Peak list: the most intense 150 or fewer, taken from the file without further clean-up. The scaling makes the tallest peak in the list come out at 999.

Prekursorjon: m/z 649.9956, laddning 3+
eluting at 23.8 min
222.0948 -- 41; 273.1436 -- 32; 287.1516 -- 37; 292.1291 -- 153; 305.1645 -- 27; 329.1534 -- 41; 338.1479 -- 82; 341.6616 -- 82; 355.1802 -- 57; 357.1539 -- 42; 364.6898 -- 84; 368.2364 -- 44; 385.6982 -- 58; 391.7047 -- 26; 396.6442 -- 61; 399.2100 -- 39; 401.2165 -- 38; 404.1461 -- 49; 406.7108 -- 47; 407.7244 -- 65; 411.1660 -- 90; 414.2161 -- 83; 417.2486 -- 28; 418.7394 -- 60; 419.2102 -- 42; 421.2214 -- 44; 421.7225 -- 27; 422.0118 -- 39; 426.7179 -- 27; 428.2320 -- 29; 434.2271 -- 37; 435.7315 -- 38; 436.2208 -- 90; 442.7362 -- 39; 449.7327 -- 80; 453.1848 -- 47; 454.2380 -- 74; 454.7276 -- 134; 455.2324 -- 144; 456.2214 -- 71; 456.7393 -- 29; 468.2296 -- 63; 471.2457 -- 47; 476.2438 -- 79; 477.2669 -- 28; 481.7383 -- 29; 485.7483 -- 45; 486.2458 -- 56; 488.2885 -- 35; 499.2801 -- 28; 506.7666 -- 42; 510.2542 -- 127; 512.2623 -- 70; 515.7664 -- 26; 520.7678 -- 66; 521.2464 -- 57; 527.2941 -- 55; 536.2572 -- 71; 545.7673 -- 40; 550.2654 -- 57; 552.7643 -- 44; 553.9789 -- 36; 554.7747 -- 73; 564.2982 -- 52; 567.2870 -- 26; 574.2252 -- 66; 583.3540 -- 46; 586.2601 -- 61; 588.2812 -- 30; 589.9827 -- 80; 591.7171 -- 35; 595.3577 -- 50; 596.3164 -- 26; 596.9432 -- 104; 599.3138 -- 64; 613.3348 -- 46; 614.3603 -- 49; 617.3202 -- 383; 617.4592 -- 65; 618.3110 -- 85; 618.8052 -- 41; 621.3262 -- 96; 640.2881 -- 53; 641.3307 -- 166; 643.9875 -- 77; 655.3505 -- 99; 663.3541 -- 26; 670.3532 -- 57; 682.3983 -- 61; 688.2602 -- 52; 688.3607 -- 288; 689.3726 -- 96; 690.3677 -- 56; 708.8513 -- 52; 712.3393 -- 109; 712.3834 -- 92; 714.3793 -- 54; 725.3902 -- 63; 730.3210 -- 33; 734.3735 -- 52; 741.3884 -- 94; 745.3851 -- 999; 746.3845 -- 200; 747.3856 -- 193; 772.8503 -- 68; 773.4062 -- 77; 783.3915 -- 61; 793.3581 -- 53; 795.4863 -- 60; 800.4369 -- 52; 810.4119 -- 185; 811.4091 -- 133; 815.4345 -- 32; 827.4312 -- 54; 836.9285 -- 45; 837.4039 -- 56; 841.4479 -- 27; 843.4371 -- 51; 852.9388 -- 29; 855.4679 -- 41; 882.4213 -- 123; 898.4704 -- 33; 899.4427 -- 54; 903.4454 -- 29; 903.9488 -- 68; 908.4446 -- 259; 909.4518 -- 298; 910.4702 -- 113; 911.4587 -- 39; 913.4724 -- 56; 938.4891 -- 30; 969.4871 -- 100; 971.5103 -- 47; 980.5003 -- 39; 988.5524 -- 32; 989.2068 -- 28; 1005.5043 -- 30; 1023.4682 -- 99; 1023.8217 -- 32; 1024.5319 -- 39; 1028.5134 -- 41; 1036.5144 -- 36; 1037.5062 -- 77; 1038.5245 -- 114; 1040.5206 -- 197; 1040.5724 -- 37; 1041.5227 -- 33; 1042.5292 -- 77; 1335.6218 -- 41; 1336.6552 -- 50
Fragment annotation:
- 417.2486: y_3 +LER
- 488.2885: y_4 +A
- 617.3202: y_5 +E
- 688.3607: y_6 +A
- 745.3851: y_7 +G
- 908.4446: y_8 +Y
- 454.7276: y_8 2+
- 1036.5144: y_10 +GA
- 1335.6218: y_14
- 810.4119: y_17 2+ +GKV
- 903.4454: y_18 2+ +W
- 613.3348: b_6
- 421.2214: b_9 2+ +GGN
- 456.7393: b_10 2+ +A
- 969.4871: b_11 +G
- 1040.5206: b_12 +A
- 520.7678: b_12 2+
- 471.2457: y_4-NH3
- 599.3138: y_5-H2O
- 670.3532: y_6-H2O
- 481.7383: y_9-NH3 2+
- 545.7673: y_11-NH3 2+
- 708.8513: y_15-H2O 2+
- 596.3164: b_6-NH3
- 476.2438: b_11-H2O 2+
- 512.2623: b_12-NH3 2+
- 643.9875: prec-H2O 3+
- 292.1291: int GAY
- 421.7225: b_9 2+ isotope
- 455.2324: y_8 2+ isotope
- 746.3845: y_7 isotope
- 747.3856: y_7 2nd isotope
- 909.4518: y_8 isotope
- 1041.5227: b_12 isotope
Shortlist:
#1 AAWGKVGGNAGAYGAEALER (fairly high, 90%)
Modifications: none | Monoisotopic mass: 1946.9599 Da | Error: +2.6 ppm | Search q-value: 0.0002 | Precursor neutral mass: 1946.965 Da | Residues the ladder does not order: G4-V6, G7-N9, L18-R20

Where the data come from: Sampled organism(s): Ovis aries. Digestion: trypsin. These spectra were measured on timsTOF Pro.